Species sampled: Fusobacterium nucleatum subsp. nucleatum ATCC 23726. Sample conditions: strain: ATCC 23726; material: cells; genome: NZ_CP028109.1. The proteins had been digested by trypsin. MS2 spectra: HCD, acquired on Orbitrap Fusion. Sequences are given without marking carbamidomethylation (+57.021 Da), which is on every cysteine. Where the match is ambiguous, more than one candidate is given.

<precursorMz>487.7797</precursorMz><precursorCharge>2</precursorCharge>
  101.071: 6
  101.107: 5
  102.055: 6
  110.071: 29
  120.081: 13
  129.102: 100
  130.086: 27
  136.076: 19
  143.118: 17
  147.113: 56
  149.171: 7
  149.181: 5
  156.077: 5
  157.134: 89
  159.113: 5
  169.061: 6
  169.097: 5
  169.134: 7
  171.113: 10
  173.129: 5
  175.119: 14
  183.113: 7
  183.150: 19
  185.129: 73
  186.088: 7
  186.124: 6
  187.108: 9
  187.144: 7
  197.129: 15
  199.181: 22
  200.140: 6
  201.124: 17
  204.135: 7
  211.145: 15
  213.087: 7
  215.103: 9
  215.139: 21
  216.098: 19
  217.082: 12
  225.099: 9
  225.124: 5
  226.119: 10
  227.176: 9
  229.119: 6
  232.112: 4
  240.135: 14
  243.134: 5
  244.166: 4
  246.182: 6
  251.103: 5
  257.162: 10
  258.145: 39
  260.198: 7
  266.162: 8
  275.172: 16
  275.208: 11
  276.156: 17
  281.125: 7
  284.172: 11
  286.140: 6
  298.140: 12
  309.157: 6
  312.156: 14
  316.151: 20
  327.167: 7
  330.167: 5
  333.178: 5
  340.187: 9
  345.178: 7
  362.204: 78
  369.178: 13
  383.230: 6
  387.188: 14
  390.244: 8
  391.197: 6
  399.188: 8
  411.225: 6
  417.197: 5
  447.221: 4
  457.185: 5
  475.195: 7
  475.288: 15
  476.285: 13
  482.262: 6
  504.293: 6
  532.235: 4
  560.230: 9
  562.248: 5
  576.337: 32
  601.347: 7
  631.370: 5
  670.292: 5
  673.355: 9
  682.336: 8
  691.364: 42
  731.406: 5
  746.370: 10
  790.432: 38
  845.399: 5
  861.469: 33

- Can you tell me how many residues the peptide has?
  9 amino acid residues.

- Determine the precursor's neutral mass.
  (m/z − 1.00728) × 2 = 973.545 Da.

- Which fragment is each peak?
  147.113 = y1; 275.172 = y2; 362.204 = y3; 475.288 = y4; 576.337 = y5; 691.364 = y6; 790.432 = y7; 861.469 = y8; 185.129 = b2; 129.102 = y1-H2O; 130.086 = y1-NH3; 257.162 = y2-H2O; 258.145 = y2-NH3; 345.178 = y3-NH3; 673.355 = y6-H2O; 482.262 = b5-H2O; 157.134 = a2; 286.140 = int(AVD); 298.140 = int(VDT-H2O); 312.156 = int(DTI-H2O); 316.151 = int(VDT); 330.167 = int(DTI); 387.188 = int(AVDT); 417.197 = int(DTIS); 101.071 = imm Q; 101.107 = imm K

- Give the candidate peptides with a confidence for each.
  IAVDTISQK
P(correct): 0.99

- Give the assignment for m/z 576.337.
  Assignment for m/z 576.337: y5, i.e. the last 5 residues (TISQK), charge 1+.

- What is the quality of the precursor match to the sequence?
  Calculation gives m/z 487.7795, hence an error of +0.4 ppm.

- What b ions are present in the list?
  b2.